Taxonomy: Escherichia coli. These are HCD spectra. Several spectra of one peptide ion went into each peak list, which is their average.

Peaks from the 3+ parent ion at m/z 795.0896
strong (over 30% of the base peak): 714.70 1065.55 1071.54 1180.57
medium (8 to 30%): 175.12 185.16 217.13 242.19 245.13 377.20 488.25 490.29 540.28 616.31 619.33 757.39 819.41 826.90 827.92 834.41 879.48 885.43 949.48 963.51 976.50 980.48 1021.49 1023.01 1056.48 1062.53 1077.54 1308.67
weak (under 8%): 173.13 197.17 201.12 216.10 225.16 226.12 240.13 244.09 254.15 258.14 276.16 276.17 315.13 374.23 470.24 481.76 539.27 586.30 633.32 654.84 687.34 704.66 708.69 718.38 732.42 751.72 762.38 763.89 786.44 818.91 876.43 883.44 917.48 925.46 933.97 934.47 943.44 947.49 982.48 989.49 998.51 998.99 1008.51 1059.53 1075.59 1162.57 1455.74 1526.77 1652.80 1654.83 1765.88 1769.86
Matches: {"IKPFKN[Deamidated]QAFKN[Deamidated]GEFIEITEK": "very high"}
Molecular formula: C111H171N25O33; Monoisotopic mass: 2382.2471 Da; Share of listed intensity explained: 67%; Cleavages seen: 17 of 19; Source protein: Alkyl hydroperoxide reductase C (ahpC, P0AE08); Location: 8-27; Order not shown by the fragments: G12-E13, E19-K20
Peak identities: {"internal-N[Deamidated]Q-CO": 216.10, "internal-PF-CO": 217.13, "b_2-NH3": 225.16, "b_2": 242.19, "internal-N[Deamidated]Q": 244.09, "internal-PF": 245.13, "y_2-H2O": 258.14, "y_2": 276.16, "internal-FK": 276.17, "internal-N[Deamidated]QA": 315.13, "y_3": 377.20, "internal-PFKN[Deamidated]": 488.25, "y_4": 490.29, "internal-PFKN[Deamidated]Q": 616.31, "y_5": 619.33, "y_11++": 654.84, "internal-PFKN[Deamidated]QA": 687.34, "y_18+++": 714.70, "y_6": 732.42, "y_19+++": 757.39, "y_13++": 763.89, "y_14-H2O++": 818.91, "y_14-NH3++": 819.41, "y_14++": 827.92, "y_15-H2O++": 876.43, "y_7": 879.48, "y_15++": 885.43, "b_16++": 947.49, "y_16++": 949.48, "y_17++": 1023.01, "y_18-H2O++": 1062.53, "y_9": 1065.55, "y_18++": 1071.54, "b_9": 1075.59, "y_10-H2O": 1162.57, "y_10": 1180.57, "y_11": 1308.67, "y_12": 1455.74, "y_13": 1526.77, "y_14": 1654.83, "y_15": 1769.86}